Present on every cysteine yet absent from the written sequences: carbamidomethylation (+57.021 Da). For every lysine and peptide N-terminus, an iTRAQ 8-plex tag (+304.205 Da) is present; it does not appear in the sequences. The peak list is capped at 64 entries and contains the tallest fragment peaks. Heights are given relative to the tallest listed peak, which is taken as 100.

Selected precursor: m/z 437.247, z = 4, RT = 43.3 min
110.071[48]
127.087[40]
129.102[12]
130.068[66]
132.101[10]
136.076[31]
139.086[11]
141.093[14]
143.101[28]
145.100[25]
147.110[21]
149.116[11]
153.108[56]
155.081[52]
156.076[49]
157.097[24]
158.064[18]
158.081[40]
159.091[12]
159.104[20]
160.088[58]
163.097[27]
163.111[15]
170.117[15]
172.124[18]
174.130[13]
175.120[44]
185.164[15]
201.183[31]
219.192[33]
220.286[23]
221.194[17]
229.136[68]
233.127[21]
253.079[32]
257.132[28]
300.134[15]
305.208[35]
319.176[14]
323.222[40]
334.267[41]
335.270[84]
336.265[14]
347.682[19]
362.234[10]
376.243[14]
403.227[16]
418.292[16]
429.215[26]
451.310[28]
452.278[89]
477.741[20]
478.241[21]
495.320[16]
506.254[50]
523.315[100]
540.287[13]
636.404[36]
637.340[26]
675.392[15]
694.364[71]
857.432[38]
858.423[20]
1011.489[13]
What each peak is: b2+ = 523.315, b1+ = 452.278, y6+ = 694.364, y9++ = 506.254, imm. H = 110.071, y1+ = 175.120, y7+ = 857.432, b3+ = 636.404, imm. Y = 136.076, y5+ = 637.340, y7++ = 429.215, y8++ 13C = 478.241, y8++ = 477.741, y6++ = 347.682, a2+ = 495.320, y3+ = 403.227, y5++ = 319.176, y4+ = 540.287, y9+ = 1011.489
Top hit: FALVGPYGPHVER
Certainty: 99%
Alternatives: none
PTMs: only the fixed ones
Calculated monoisotopic mass: 1744.9567 Da
Share of listed intensity explained: 36%

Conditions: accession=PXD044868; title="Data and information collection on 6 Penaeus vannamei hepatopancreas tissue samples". Sampled organism(s): Penaeus vannamei. Recorded for this sample: material: hepatopancreas; treatment: white spot syndrome virus infection; time: 12 h post infection. Enzyme used for proteolysis: trypsin. Tandem mass spectra were obtained on Q Exactive HF.